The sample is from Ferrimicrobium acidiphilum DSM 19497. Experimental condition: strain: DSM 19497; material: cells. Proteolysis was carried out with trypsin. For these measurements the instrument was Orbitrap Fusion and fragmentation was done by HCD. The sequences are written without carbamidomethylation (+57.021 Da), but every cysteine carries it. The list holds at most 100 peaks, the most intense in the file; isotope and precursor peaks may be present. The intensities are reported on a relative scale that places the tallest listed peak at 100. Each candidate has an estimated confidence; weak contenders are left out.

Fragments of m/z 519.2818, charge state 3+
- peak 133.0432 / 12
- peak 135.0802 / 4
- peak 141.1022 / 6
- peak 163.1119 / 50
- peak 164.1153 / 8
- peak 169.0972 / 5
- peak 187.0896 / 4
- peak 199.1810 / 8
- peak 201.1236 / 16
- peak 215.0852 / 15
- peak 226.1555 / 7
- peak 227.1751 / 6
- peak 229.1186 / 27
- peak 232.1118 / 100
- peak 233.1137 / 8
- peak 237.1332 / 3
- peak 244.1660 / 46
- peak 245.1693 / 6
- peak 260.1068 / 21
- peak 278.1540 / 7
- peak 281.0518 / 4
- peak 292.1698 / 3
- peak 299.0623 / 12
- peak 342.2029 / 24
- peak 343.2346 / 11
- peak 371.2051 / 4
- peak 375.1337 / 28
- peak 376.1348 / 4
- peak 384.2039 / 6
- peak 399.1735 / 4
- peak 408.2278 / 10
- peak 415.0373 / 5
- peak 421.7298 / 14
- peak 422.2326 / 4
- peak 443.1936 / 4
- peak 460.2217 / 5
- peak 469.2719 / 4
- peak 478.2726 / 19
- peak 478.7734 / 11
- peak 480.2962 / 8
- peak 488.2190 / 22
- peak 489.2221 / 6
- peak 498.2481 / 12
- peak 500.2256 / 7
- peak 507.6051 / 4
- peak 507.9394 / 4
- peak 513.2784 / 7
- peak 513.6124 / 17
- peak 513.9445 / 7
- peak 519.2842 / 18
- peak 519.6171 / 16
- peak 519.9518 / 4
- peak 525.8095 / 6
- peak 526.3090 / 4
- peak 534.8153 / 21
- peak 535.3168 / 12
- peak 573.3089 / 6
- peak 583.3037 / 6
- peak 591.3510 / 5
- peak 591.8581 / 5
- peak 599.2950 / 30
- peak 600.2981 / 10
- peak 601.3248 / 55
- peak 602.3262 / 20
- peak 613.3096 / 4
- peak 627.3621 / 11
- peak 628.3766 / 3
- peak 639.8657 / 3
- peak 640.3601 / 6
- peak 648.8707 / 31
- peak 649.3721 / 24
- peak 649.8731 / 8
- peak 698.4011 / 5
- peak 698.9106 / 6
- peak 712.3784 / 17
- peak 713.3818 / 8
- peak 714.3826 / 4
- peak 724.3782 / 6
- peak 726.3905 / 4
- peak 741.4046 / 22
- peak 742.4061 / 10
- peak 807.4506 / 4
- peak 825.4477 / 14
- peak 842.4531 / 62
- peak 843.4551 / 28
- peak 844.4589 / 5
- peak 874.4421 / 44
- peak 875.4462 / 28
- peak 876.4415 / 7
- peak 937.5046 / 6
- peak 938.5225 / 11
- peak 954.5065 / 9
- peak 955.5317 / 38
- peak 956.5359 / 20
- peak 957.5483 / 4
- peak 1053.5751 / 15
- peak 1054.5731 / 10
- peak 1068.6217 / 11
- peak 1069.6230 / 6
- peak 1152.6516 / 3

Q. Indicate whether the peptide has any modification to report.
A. No, none.

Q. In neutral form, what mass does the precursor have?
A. From (m/z − 1.00728) × 3 we get 1554.824 Da.

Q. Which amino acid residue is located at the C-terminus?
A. K (lysine).

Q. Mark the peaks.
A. 244.1660 = y2, 343.2346 = y3, 480.2962 = y4, 627.3621 = y5, 741.4046 = y6, 371.2051 = y6^2, 842.4531 = y7, 421.7298 = y7^2, 955.5317 = y8, 478.2726 = y8^2, 1068.6217 = y9, 534.8153 = y9^2, 591.3510 = y10^2, 648.8707 = y11^2, 698.4011 = y12^2, 260.1068 = b2, 375.1337 = b3, 488.2190 = b4, 226.1555 = y2-H2O, 724.3782 = y6-NH3, 469.2719 = y8-H2O^2, 525.8095 = y9-H2O^2, 639.8657 = y11-H2O^2, 640.3601 = y11-NH3^2, 133.0432 = a1, 232.1118 = a2, 460.2217 = a4, 513.2784 = p-H2O^3, 513.6124 = p-NH3^3, 519.2842 = p^3, 199.1810 = LL-CO internal, 201.1236 = DL-CO internal, 227.1751 = LL internal, 229.1186 = DL internal, 237.1332 = HV internal, 342.2029 = DLL internal, 384.2039 = FHV internal, 498.2481 = NFHV internal, 500.2256 = TNFH internal, 233.1137 = a2 13C, 245.1693 = y2 13C, 376.1348 = b3 13C, 422.2326 = y7^2 13C, 478.7734 = y8^2 13C, 489.2221 = b4 13C, 513.9445 = p-NH3^3 13C, 519.6171 = p^3 13C, 519.9518 = p^3 13C2, 526.3090 = y9-H2O^2 13C, 535.3168 = y9^2 13C, 591.8581 = y10^2 13C, 649.3721 = y11^2 13C, 649.8731 = y11^2 13C2, 742.4061 = y6 13C, 843.4551 = y7 13C, 844.4589 = y7 13C2, 956.5359 = y8 13C, 1069.6230 = y9 13C

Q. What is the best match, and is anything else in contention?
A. CVDLLLTNFHVPK
Estimated probability: 0.99

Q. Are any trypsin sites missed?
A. No.

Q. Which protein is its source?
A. S-adenosylmethionine:tRNA ribosyltransferase-isomerase (queA, A0A0D8FXP3), residues 283 to 295.

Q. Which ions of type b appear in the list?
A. b2, b3 and b4.